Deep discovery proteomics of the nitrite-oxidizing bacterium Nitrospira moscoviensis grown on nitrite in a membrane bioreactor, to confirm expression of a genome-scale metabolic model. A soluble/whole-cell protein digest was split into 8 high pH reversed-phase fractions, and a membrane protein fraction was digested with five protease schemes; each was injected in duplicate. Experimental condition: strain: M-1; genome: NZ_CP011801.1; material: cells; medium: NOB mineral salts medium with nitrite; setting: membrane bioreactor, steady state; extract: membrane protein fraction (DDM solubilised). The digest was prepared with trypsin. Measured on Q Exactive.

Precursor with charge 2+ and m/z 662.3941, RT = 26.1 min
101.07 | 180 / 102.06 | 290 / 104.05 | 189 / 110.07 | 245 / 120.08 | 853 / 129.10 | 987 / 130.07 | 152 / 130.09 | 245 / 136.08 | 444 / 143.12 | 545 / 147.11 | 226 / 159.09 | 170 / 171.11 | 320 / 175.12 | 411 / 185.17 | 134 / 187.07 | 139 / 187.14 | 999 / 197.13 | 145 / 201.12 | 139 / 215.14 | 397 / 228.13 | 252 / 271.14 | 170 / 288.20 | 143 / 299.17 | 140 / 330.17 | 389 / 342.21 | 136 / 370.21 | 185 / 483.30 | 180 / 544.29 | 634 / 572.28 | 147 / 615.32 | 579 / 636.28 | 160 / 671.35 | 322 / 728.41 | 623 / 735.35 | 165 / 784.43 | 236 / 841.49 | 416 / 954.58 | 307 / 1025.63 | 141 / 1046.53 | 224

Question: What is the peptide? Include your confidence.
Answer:
#1 GAVAALLLAPQSGR: 99%

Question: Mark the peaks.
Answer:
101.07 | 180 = a(2) / 102.06 | 290 = ? / 104.05 | 189 = ? / 110.07 | 245 = ? / 120.08 | 853 = ? / 129.10 | 987 = ? / 130.07 | 152 = ? / 130.09 | 245 = ? / 136.08 | 444 = ? / 143.12 | 545 = ? / 147.11 | 226 = ? / 159.09 | 170 = ? / 171.11 | 320 = ? / 175.12 | 411 = y(1) / 185.17 | 134 = ? / 187.07 | 139 = ? / 187.14 | 999 = ? / 197.13 | 145 = ? / 201.12 | 139 = ? / 215.14 | 397 = ? / 228.13 | 252 = b(3) / 271.14 | 170 = ? / 288.20 | 143 = ? / 299.17 | 140 = b(4) / 330.17 | 389 = ? / 342.21 | 136 = a(5) / 370.21 | 185 = b(5) / 483.30 | 180 = b(6) / 544.29 | 634 = y(5) / 572.28 | 147 = ? / 615.32 | 579 = y(6) / 636.28 | 160 = ? / 671.35 | 322 = ? / 728.41 | 623 = y(7) / 735.35 | 165 = ? / 784.43 | 236 = ? / 841.49 | 416 = y(8) / 954.58 | 307 = y(9) / 1025.63 | 141 = ? / 1046.53 | 224 = ?

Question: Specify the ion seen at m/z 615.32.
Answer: Ion y(6) is the peak at m/z 615.32: the last 6 residues (APQSGR), charge 1+.

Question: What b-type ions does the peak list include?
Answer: b3, b4, b5 and b6.

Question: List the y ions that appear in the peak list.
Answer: y1, y5, y6, y7, y8 and y9.

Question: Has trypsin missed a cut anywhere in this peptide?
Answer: Count: 0.